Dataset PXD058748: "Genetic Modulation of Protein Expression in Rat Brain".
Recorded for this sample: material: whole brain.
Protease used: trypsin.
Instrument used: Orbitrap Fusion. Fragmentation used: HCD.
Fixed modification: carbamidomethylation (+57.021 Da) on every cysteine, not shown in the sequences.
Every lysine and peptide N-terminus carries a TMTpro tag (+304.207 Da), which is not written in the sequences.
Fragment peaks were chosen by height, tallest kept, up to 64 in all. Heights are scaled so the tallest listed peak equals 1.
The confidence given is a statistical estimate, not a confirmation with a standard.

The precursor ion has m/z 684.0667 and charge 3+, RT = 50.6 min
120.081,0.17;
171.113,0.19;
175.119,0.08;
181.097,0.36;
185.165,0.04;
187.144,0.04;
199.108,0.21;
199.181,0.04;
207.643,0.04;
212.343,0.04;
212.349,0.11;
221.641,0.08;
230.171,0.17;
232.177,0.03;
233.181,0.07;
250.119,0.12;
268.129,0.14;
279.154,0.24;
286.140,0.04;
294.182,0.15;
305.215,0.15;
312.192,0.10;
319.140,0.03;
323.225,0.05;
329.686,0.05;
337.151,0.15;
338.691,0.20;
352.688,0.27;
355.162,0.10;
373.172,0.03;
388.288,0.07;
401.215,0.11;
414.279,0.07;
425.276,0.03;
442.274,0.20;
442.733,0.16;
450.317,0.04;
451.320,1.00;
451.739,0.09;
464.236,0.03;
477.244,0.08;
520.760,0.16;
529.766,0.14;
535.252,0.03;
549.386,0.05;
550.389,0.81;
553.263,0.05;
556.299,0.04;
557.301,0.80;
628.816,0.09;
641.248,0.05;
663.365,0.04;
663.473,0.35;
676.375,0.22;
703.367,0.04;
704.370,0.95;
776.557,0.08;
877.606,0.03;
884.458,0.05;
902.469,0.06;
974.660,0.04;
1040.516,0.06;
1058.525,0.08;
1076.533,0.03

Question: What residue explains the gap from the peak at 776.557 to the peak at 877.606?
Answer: The difference is 101.049, which corresponds to threonine (T), residue mass 101.048.

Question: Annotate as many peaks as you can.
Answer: 451.320 [y1] | 704.370 [b3] | 550.389 [y2] | 557.301 [b2] | 181.097 [int PT-H2O] | 663.473 [y3] | 352.688 [b3^2] | 279.154 [b2^2] | 676.375 [a3] | 199.108 [int PT] | 442.274 [b1] | 171.113 [int PT-CO] | 120.081 [immonium F] | 442.733 [b5-H2O^2] | 294.182 [int PTL-H2O] | 305.215 [cleaved tag] | 529.766 [b7-H2O^2] | 268.129 [int PTS-H2O] | 401.215 [b4^2] | 312.192 [int PTL] | 628.816 [b9-H2O^2] | 451.739 [b5^2] | 1058.525 [b7-H2O] | 221.641 [b1^2] | 776.557 [y4] | 414.279 [a1] | 902.469 [b5] | 884.458 [b5-H2O] | 286.140 [int PTS] | 974.660 [y6] | 373.172 [int PTSS] | 1076.533 [b7] | 425.276 [int PTLL] | 877.606 [y5]

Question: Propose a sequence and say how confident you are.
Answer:
1. HDFPTSSPTLLVK	99%

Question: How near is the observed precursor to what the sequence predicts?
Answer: theoretical_mz=684.0658; error=+1.3 ppm.

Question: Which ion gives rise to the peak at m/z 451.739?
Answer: m/z 451.739 is assigned as b5^2, that is, the first 5 residues (HDFPT), charge 2+.

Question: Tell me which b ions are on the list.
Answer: b1, b2, b3, b4, b5 and b7.